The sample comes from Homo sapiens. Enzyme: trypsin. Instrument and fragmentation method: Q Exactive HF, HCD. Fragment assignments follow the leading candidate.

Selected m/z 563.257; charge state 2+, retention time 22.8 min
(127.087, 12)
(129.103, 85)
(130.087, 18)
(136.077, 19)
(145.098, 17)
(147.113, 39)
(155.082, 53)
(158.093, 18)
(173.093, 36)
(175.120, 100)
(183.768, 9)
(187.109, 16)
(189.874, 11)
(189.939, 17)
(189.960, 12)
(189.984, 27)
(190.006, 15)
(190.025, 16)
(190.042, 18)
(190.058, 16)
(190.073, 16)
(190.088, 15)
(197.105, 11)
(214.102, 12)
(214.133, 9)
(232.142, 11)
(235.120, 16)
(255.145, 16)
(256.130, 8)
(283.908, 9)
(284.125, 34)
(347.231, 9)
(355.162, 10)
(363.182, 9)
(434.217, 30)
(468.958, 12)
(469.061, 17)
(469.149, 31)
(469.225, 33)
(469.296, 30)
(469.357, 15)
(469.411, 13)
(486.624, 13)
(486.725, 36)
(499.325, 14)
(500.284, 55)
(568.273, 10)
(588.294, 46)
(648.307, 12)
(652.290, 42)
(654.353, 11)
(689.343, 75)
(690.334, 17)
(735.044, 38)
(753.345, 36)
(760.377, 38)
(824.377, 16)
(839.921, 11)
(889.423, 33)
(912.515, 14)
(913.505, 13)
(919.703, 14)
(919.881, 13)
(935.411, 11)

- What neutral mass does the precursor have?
  1124.499 Da = 2 × (m/z − 1.00728).

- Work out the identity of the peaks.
  * 175.120 = y1
* 232.142 = y2
* 363.182 = y3
* 434.217 = y4
* 652.290 = y6
* 753.345 = y7
* 824.377 = y8
* 173.093 = b2
* 158.093 = y1-NH3
* 588.294 = y6-CH4SO
* 689.343 = y7-CH4SO
* 760.377 = y8-CH4SO
* 889.423 = y9-CH4SO
* 935.411 = y9-H2O
* 155.082 = b2-H2O
* 284.125 = b3-H2O
* 355.162 = b4-H2O
* 145.098 = a2

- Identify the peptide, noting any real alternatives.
  1. ATEATAM(ox)AMGR | 99%

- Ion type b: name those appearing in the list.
  b2.